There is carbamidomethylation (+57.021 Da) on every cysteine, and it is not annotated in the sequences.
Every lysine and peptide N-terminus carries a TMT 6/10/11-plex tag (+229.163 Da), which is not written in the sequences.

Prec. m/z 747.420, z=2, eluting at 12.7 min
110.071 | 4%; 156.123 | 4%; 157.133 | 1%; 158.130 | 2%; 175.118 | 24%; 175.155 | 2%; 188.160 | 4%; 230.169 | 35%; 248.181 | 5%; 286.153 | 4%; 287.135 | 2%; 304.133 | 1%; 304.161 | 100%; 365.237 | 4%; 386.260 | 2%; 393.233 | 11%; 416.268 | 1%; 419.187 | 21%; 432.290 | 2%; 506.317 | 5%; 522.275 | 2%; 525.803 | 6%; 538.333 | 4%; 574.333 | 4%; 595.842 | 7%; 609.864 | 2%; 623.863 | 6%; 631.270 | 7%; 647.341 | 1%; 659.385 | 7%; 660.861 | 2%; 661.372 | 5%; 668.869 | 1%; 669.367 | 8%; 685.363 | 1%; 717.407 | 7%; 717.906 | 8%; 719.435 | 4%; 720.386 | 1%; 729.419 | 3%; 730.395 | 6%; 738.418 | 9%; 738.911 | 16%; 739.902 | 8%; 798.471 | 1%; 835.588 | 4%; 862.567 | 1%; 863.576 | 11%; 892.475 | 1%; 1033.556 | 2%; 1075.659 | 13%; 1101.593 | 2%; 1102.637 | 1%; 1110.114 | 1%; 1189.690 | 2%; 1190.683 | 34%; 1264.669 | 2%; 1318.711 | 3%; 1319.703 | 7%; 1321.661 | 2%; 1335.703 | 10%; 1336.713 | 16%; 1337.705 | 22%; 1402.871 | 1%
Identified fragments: 175.118 is y1 +R, 304.161 is y2 +E, 419.187 is y3 +D, 631.270 is y5 +PD, 1101.593 is y7 +LK, 393.233 is b1 +Y, 506.317 is b2 +L, 863.576 is b3 +K, 1075.659 is b5 +PD, 538.333 is b5++, 1190.683 is b6 +D, 595.842 is b6++, 1319.703 is b7 +E, 286.153 is y2-H2O, 287.135 is y2-NH3, 365.237 is a1, 835.588 is a3, 738.418 is prec-H2O++, 738.911 is prec-NH3++, 230.169 is whole tag
Best match: YLKPDDER
Confidence: very high, 99%
Modified residues: only the fixed ones
Formula: C61[13C]8H110N14[15N]2O20
Theoretical neutral mass: 1492.8291 Da
Explained intensity: 64%
Cleavages seen: 6 of 7
Precursor neutral mass: 1492.825 Da

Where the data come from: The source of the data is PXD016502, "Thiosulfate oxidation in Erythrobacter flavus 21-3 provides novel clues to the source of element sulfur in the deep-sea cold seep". Species of origin: Qipengyuania flava. The study asks how the cold-seep bacterium Erythrobacter flavus 21-3, which lacks the Sox complex, oxidises thiosulfate and makes zero-valent sulfur. TMT proteomics compared cells grown in 2216E medium with or without 40 mM thiosulfate, harvested at 18 h and 36 h, in three biological replicates. Candidate genes were then tested with knockout mutants. Sample conditions: strain: 21-3; genome: CP032228; material: cells; genotype: wild type; medium: 2216E marine broth in artificial seawater. Protein cleavage by trypsin. Measured on Q Exactive Plus (HCD).